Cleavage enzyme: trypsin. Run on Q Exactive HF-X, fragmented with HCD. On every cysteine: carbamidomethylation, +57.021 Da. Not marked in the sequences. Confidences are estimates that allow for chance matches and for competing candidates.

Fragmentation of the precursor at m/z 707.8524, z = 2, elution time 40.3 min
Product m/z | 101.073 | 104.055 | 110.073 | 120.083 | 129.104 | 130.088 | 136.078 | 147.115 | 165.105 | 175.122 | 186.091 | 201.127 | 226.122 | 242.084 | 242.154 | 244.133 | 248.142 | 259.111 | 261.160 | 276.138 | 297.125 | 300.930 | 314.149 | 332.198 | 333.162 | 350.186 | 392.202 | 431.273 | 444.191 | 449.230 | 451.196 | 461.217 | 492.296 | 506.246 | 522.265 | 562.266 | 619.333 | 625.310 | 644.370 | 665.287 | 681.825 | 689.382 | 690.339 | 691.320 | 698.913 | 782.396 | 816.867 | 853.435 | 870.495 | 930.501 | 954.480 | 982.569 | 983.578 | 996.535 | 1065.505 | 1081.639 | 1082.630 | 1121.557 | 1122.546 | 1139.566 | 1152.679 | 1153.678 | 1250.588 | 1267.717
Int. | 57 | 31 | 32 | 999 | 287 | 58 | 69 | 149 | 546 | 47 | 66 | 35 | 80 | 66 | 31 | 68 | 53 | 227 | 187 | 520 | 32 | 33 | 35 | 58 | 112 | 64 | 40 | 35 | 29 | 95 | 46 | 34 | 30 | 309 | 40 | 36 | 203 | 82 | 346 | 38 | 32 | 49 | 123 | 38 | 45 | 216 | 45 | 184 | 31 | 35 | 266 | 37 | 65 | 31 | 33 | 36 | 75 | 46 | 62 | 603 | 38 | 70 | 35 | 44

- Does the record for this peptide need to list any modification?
  No, there is none to report.

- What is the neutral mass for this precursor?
  Using (m/z − 1.00728) × 2, the mass is 1413.690 Da.

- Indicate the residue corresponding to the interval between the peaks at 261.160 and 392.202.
  With a residue mass of 131.040, methionine (M) matches the gap of 131.042.

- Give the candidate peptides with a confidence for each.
  - FQGQTAYLGGMNK [high]

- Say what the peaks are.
  147.115 -> y1, 261.160 -> y2, 392.202 -> y3, 506.246 -> y5, 619.333 -> y6, 782.396 -> y7, 853.435 -> y8, 954.480 -> y9, 1139.566 -> y11, 276.138 -> b2, 333.162 -> b3, 461.217 -> b4, 562.266 -> b5, 129.104 -> y1-H2O, 130.088 -> y1-NH3, 244.133 -> y2-NH3, 1121.557 -> y11-H2O, 1122.546 -> y11-NH3, 1250.588 -> y12-NH3, 625.310 -> y12-H2O++, 259.111 -> b2-NH3, 444.191 -> b4-NH3, 248.142 -> a2, 186.091 -> QG internal, 314.149 -> QGQ internal, 101.073 -> imm Q, 104.055 -> imm M, 120.083 -> imm F, 136.078 -> imm Y